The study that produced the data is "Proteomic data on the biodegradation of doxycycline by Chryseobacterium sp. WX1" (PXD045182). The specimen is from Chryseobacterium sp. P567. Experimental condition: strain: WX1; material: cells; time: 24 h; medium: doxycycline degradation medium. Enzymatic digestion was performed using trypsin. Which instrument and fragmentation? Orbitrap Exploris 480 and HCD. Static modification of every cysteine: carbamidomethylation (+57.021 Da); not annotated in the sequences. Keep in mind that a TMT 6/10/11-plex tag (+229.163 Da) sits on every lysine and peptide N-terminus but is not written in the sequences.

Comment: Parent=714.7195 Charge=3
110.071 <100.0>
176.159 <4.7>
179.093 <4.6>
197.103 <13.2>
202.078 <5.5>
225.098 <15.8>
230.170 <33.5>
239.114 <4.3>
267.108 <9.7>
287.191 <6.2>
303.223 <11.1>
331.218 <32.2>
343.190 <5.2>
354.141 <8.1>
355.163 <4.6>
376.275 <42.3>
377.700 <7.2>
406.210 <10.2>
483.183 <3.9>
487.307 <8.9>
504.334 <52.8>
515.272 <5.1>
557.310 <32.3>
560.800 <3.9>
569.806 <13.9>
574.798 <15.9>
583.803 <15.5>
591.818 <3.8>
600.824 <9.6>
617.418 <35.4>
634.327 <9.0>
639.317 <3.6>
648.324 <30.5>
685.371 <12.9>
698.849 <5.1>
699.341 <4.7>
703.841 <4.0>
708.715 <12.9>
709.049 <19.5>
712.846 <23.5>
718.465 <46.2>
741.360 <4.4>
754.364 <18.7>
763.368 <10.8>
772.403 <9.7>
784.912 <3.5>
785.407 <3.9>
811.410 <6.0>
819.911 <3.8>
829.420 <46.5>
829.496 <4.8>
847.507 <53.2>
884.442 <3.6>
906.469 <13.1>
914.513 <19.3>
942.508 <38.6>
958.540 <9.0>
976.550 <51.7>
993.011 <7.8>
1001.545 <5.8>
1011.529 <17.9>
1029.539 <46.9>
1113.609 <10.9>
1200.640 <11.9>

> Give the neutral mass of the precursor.
Subtract 1.00728 from the m/z and multiply the result by 3: 2141.137 Da.

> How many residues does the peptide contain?
15 residues in total.

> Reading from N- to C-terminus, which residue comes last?
K, lysine.

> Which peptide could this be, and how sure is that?
1. TPEQSGISHEETLQK (prob. 99%)

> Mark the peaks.
imm H = 110.071, int(SH-CO) = 197.103, int(SH) = 225.098, tag ion = 230.170, int(HE-CO) = 239.114, int(HE) = 267.108, a1 = 303.223, b1 = 331.218, int(SHE) = 354.141, int(PEQ) = 355.163, y1 = 376.275, int(SHEE) = 483.183, y2-NH3 = 487.307, y2 = 504.334, b3 = 557.310, b9-H2O++ = 574.798, b9++ = 583.803, y8-H2O++ = 591.818, y8++ = 600.824, y3 = 617.418, b10-H2O++ = 639.317, b10++ = 648.324, b4 = 685.371, b11-H2O++ = 703.841, precursor-H2O+++ = 708.715, precursor-NH3+++ = 709.049, b11++ = 712.846, y4 = 718.465, b12-H2O++ = 754.364, b12++ = 763.368, b5 = 772.403, y12-NH3++ = 784.912, y12-NH3++ iso1 = 785.407, b6-H2O = 811.410, b13++ = 819.911, b6 = 829.420, y5-H2O = 829.496, y5 = 847.507, y14++ = 906.469, a7 = 914.513, b7 = 942.508, y6-H2O = 958.540, y6 = 976.550, a8 = 1001.545, b8-H2O = 1011.529, b8 = 1029.539, y7 = 1113.609, y8 = 1200.640

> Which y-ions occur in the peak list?
y1, y2, y3, y4, y5, y6, y7, y8 and y14.